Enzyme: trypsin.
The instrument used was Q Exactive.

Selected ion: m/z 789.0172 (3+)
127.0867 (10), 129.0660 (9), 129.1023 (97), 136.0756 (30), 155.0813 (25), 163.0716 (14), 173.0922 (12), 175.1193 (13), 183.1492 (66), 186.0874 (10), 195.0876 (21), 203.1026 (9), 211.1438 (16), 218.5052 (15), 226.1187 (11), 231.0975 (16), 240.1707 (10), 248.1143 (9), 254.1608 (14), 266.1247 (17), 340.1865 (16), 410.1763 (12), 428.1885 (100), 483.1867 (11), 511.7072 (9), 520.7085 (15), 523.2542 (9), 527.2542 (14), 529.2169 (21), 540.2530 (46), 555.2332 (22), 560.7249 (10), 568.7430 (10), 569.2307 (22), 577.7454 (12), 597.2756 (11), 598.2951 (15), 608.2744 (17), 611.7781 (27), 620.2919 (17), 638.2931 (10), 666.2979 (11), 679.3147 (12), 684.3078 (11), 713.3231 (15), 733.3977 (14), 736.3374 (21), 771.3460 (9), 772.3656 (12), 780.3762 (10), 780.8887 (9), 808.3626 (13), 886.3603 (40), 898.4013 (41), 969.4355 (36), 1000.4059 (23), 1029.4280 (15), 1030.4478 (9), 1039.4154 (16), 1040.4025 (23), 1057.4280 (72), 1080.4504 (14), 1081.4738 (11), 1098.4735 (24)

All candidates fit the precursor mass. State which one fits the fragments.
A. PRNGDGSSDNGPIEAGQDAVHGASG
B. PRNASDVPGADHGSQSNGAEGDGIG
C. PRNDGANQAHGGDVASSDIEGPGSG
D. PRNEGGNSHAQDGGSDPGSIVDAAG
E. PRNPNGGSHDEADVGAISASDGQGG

A, i.e. PRNGDGSSDNGPIEAGQDAVHGASG. Number of matched b and y ions: 18 for A, 1 for B, 3 for C, 1 for D and 2 for E.

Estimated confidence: confident
Annotation: 163.0716 is y2 | 428.1885 is y5 | 527.2542 is y6 | 598.2951 is y7 | 713.3231 is y8 | 898.4013 is y10 | 969.4355 is y11 | 1098.4735 is y12 | 254.1608 is b2 | 540.2530 is b5 | 597.2756 is b6 | 684.3078 is b7 | 771.3460 is b8 | 886.3603 is b9 | 1000.4059 is b10 | 1057.4280 is b11 | 529.2169 is b11 2+ | 577.7454 is b12 2+ | 410.1763 is y5-H2O | 666.2979 is b7-H2O | 1039.4154 is b11-H2O | 1040.4025 is b11-NH3 | 520.7085 is b11-NH3 2+ | 568.7430 is b12-H2O 2+ | 569.2307 is b12-NH3 2+ | 1029.4280 is a11 | 127.0867 is int(GP-CO) | 129.0660 is int(AG) | 155.0813 is int(GP) | 183.1492 is int(PI-CO) | 186.0874 is int(GQ) | 195.0876 is int(HG) | 211.1438 is int(PI) | 266.1247 is int(HGA) | 340.1865 is int(PIE)